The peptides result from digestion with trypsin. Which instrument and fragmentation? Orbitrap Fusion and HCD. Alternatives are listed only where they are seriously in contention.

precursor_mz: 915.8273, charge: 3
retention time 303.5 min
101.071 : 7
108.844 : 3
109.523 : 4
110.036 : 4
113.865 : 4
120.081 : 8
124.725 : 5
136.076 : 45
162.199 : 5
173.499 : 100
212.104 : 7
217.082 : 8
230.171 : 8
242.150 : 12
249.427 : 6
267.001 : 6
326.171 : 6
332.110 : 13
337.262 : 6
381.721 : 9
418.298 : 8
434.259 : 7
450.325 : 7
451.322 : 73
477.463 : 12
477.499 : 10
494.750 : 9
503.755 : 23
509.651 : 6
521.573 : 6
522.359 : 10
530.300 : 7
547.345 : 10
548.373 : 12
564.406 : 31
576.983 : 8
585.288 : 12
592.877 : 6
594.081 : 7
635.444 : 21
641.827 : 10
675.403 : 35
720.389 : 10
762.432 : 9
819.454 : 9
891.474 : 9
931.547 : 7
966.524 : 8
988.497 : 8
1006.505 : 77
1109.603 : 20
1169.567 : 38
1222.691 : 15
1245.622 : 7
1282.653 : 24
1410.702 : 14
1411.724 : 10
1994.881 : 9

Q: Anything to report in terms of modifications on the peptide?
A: Yes, modified as follows: a TMTpro tag on the N-terminus and a TMTpro tag on K18.

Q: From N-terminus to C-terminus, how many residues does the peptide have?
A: Length: 18 residues.

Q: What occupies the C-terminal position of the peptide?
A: Residue: lysine (K).

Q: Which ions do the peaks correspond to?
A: 1006.505 b6; 451.322 y1; 136.076 immonium Y; 1169.567 b7; 675.403 b3; 564.406 y2; 1282.653 b8; 635.444 y3; 1109.603 y7; 1222.691 y8; 1410.702 b9; 332.110 SED internal; 242.150 LQ internal; 547.345 b2; 891.474 b5; 762.432 b4; 217.082 SE internal; 988.497 b6-H2O; 434.259 b1; 101.071 immonium Q

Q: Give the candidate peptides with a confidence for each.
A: [TMTpro]-ELQSEDYLQIITDEEALK[TMTpro] (firm)

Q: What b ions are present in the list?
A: b1, b2, b3, b4, b5, b6, b7, b8 and b9.

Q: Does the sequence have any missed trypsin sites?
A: No, none.

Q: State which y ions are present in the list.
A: y1, y2, y3, y7 and y8.

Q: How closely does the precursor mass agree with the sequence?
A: Error in ppm: -0.6 (calculated m/z 915.8278).